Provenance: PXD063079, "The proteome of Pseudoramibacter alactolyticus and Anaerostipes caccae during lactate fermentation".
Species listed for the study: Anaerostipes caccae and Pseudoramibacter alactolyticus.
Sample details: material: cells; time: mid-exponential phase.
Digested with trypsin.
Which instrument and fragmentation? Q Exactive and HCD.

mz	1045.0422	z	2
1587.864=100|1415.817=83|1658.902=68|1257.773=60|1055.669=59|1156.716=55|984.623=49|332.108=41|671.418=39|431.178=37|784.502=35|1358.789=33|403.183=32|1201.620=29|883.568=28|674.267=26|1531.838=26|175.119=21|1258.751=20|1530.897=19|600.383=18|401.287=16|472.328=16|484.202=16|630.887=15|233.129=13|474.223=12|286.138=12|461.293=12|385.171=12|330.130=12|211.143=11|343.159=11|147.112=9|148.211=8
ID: TN[+0.9840]DVAGDGTTTATLLAQAIVR
Certainty: 0.95
Modifications: deamidation on N2; Elemental formula: C87H149N25O34; Calculated monoisotopic mass: 2088.0699 Da; Matched intensity: 71%; Bond coverage: 11 of 20; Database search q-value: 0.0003; Source protein: Chaperonin GroEL (groL, E6MF26); Taxon: Pseudoramibacter alactolyticus; Measured neutral mass: 2088.070 Da
Peak assignments:
y1 175.119
internal DVA 286.138
internal N[+0.9840]DV 330.130
b3 332.108
internal DVAG 343.159
a4 403.183
b4 431.178
b5-H2O 484.202
b7 674.267
y8 883.568
y9 984.623
y10 1055.669
y11 1156.716
y12 1257.773
y13 1358.789
y14 1415.817
y16 1587.864
y17 1658.902